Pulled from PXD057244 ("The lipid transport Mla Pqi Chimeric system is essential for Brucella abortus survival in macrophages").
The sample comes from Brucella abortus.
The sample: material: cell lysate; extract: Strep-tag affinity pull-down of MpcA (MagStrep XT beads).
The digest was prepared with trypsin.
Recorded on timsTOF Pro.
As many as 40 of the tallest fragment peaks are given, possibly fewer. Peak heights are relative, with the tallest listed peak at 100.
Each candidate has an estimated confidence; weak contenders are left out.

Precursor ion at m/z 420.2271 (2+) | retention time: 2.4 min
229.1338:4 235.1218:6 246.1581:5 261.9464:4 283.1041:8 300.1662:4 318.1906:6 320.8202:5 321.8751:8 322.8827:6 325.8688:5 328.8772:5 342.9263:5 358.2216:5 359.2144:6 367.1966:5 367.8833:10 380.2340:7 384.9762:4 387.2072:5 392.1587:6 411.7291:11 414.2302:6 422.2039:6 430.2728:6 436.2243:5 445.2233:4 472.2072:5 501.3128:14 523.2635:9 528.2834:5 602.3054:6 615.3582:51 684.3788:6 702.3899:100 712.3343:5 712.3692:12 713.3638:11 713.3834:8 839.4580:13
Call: HSNALAAR (confident)
Monoisotopic mass: 838.4409 Da
Precursor error: -1.5 ppm
Share of listed intensity explained: 50%
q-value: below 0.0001
Taxon: Brucella abortus
Explained peaks:
  229.1338 y2-NH3
  246.1581 y2
  300.1662 y3-NH3
  430.2728 y4
  501.3128 y5
  523.2635 b5
  615.3582 y6
  684.3788 y7-H2O
  702.3899 y7